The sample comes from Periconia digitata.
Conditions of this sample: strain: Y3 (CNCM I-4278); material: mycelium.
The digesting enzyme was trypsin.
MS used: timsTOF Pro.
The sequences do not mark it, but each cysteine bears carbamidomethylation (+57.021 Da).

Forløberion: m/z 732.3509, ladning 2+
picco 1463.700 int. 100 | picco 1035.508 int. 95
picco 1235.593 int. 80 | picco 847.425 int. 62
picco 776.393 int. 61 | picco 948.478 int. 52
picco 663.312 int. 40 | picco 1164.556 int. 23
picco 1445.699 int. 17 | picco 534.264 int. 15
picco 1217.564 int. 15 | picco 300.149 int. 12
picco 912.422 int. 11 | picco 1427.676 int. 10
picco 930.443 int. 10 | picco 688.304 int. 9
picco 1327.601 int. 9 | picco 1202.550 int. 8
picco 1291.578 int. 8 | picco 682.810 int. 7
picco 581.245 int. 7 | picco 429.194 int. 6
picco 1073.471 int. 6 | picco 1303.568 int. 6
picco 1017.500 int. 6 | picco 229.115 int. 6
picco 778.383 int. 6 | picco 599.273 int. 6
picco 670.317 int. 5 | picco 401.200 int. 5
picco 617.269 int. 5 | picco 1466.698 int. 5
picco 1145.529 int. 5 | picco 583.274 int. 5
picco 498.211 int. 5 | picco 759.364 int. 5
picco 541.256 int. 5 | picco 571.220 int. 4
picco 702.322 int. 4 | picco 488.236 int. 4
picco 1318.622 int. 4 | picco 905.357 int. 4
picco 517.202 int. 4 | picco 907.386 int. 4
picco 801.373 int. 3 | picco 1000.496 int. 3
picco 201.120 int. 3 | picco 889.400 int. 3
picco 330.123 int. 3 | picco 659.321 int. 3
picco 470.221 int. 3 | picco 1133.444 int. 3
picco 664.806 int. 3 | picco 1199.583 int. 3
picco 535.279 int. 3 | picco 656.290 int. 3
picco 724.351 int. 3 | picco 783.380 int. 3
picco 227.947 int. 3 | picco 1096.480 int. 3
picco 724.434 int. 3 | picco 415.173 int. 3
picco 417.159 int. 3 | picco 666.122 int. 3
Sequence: VEAESTALECNLK
P(correct): 0.99
Modified residues: only the fixed ones
Calculated monoisotopic mass: 1462.6974 Da
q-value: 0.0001
Source protein: Cell wall mannoprotein PIR1-like C-terminal domain-containing protein (PDIGIT_LOCUS14447, A0A9W4XRT4)
Position in protein: 60-72
Organism: Periconia digitata
Observed mass: 1462.687 Da
Order not shown by the fragments: C10-K13
Matched peaks:
1463.70  p
1035.51  y9
1235.59  y11
847.43  y7
776.39  y6
948.48  y8
663.31  y5
1164.56  y10
534.26  y4
1217.56  y11-H2O
300.15  b3
912.42  b9-H2O
930.44  b9
688.30  b7
682.81  y12^2
429.19  b4
1017.50  y9-H2O
229.12  b2
599.27  b6-H2O
670.32  b7-H2O
401.20  a4
617.27  b6
498.21  b5-H2O
759.36  y6-NH3
517.20  internal-LECN
201.12  a2
783.38  b8-H2O
417.16  internal-EAES